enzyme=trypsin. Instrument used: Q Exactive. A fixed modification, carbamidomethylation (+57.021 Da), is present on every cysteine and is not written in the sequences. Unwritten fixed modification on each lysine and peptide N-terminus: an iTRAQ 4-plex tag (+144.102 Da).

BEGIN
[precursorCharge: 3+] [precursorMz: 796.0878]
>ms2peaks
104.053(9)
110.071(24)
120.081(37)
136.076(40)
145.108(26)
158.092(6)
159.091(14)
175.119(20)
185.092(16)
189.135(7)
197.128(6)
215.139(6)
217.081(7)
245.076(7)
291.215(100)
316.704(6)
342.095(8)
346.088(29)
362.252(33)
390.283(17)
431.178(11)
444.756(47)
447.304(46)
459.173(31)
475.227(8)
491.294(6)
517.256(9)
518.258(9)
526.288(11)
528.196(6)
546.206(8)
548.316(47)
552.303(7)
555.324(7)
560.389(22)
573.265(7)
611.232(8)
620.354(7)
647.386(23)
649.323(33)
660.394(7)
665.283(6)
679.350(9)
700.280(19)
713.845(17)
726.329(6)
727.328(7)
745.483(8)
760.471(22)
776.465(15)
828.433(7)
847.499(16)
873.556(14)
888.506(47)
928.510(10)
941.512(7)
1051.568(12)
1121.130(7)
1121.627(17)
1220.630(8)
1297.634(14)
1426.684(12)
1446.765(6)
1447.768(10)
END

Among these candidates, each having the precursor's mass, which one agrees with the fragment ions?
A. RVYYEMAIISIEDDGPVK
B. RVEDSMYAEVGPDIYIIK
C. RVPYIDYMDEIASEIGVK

The answer is C, RVPYIDYMDEIASEIGVK.

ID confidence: very high, 99%
Peak identities: 104.05 -> imm(M); 136.08 -> imm(Y); 145.11 -> whole tag; 197.13 -> int. VP; 217.08 -> int. SE; 245.08 -> int. DE; 291.22 -> y1; 390.28 -> y2; 444.76 -> b6^2+; 447.30 -> y3; 526.29 -> b7^2+; 560.39 -> y4; 649.32 -> b9^2+; 660.39 -> b4; 713.85 -> b10^2+; 776.47 -> y6; 847.50 -> y7; 888.51 -> b6; 1051.57 -> b7; 1297.63 -> b9; 1426.68 -> b10